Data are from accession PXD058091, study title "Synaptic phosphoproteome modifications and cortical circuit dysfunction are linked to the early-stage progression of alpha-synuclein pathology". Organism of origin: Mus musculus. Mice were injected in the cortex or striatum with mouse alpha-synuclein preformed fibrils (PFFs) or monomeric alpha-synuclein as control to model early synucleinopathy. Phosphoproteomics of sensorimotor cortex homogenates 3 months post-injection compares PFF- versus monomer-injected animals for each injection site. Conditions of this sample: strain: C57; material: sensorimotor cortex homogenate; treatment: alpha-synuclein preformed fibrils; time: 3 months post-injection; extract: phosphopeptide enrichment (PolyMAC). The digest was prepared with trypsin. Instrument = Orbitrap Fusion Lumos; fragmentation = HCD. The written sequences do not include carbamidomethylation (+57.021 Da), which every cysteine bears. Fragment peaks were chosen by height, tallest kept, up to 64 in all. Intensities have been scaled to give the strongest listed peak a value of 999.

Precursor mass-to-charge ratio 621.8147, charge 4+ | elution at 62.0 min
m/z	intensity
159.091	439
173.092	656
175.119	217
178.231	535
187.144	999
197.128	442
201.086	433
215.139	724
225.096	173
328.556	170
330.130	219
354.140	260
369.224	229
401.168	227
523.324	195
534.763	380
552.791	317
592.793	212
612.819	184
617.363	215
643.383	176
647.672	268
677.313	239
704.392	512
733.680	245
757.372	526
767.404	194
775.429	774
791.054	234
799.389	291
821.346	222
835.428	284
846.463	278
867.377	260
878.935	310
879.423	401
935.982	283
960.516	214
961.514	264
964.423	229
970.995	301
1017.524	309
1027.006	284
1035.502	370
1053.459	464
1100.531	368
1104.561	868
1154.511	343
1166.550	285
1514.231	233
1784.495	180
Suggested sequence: ITAEEAISHEWISGNAASDKNIK
Estimated confidence: 99%
Modified residues: none | Precursor mass error: +0.2 ppm | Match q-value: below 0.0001
Assigned peaks:
* 159.091 = immonium W
* 173.092 = internal TA
* 187.144 = a2
* 197.128 = b2-H2O
* 201.086 = internal AE
* 215.139 = b2
* 225.096 = internal SH
* 330.130 = internal AEE
* 354.140 = internal SHE
* 401.168 = internal AEEA
* 552.791 = y11²⁺
* 617.363 = y5
* 647.672 = y18³⁺
* 704.392 = y6
* 733.680 = y20³⁺
* 757.372 = y21³⁺
* 775.429 = y7
* 791.054 = y22³⁺
* 835.428 = y15²⁺
* 846.463 = y8
* 878.935 = y16²⁺
* 960.516 = y9
* 970.995 = y18²⁺
* 1017.524 = y10
* 1027.006 = y19-NH3²⁺
* 1035.502 = y19²⁺
* 1104.561 = y11